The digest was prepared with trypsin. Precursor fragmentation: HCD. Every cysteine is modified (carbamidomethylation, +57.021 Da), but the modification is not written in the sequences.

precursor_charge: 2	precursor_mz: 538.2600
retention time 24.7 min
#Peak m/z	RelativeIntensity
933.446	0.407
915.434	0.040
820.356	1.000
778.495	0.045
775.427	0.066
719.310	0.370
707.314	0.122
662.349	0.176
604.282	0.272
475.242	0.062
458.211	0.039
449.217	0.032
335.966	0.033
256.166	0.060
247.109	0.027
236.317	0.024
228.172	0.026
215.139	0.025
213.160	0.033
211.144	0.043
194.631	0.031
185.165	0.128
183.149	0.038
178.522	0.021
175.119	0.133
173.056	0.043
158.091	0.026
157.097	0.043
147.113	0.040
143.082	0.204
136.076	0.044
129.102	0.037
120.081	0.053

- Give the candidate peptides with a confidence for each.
  (carb)-VITDENWR [secure, 99%]

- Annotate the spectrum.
  b1 = 143.082, y1-NH3 = 158.091, y1 = 175.119, int. IT = 215.139, a2 = 228.172, b2 = 256.166, y3-NH3 = 458.211, y3 = 475.242, y4 = 604.282, y5 = 719.310, y6 = 820.356, y7-H2O = 915.434, y7 = 933.446